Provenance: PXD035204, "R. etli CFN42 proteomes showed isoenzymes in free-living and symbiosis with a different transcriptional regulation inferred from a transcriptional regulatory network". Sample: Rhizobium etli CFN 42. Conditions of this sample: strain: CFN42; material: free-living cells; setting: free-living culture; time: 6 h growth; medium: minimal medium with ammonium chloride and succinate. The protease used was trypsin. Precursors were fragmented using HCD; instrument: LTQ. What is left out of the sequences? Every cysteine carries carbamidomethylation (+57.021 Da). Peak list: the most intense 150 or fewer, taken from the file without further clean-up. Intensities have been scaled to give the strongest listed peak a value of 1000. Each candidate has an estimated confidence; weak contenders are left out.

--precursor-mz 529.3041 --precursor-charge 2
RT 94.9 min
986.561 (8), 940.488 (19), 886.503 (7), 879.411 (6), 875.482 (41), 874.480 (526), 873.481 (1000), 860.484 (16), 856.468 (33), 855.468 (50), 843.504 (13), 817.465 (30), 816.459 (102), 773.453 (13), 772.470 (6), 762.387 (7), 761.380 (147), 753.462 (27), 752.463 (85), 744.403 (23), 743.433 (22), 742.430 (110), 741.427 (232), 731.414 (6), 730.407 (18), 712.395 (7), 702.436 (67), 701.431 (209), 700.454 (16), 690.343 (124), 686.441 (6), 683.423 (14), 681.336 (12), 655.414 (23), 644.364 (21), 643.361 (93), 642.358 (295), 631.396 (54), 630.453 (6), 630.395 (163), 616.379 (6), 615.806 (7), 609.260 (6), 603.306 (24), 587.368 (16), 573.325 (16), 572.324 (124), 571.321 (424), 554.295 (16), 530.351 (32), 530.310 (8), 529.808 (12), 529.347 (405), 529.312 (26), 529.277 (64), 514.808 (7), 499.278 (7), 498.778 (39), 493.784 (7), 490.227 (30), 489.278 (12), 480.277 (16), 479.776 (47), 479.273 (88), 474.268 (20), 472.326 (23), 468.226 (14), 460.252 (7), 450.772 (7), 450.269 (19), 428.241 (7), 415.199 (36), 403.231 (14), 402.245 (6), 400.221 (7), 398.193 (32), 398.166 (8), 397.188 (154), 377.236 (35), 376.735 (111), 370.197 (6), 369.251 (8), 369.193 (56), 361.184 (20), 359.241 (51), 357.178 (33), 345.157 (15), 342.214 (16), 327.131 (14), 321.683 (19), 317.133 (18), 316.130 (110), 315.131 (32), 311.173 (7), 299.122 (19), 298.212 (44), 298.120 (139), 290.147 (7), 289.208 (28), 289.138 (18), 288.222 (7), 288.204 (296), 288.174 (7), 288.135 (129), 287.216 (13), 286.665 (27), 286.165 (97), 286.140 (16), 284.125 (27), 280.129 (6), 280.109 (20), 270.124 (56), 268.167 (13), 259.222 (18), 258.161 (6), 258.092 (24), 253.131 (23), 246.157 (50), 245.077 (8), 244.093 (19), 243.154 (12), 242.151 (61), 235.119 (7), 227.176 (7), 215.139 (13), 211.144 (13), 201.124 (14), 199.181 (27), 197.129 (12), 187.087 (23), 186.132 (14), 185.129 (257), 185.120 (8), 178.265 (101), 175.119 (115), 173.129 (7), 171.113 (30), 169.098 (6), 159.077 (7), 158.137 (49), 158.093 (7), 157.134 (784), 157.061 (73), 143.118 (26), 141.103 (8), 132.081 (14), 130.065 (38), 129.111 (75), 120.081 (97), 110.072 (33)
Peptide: AIGDATGILAR - 99%
Modified residues: none | Theoretical neutral mass: 1056.5928 Da | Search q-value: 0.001 | Source protein: ATP phosphoribosyltransferase regulatory subunit (hisZ, Q2KC03) | Residues: 121-131 | Taxon: Rhizobium etli | Precursor neutral mass: 1056.594 Da | Residues whose order the peaks leave open: T6-G7
Marked peaks: 175.119 = y1; 246.157 = y2; 359.241 = y3; 472.326 = y4; 630.395 = y6; 701.431 = y7; 816.459 = y8; 873.481 = y9; 986.561 = y10; 493.784 = y10(2+); 185.129 = b2; 242.151 = b3; 357.178 = b4; 158.093 = y1-17; 342.214 = y3-17; 683.423 = y7-18; 400.221 = y8-17(2+); 855.468 = y9-18; 428.241 = y9-18(2+); 157.134 = a2; 143.118 = internal IG-28; 159.077 = internal TG; 171.113 = internal IG; 199.181 = internal IL-28; 227.176 = internal IL; 244.093 = internal GDA; 286.140 = internal IGD; 298.212 = internal ILA; 158.137 = a2 M+1; 186.132 = b2 M+1; 243.154 = b3 M+1; 631.396 = y6 M+1; 702.436 = y7 M+1; 817.465 = y8 M+1; 856.468 = y9-18 M+1; 874.480 = y9 M+1; 875.482 = y9 M+2
Likely interfering peptide: EWVAPADIR/2 at m/z 528.78, with 288.204 = y2; 316.130 = b2; 403.231 = y3; 415.199 = b3; 474.268 = y4; 571.321 = y5; 642.358 = y6; 741.427 = y7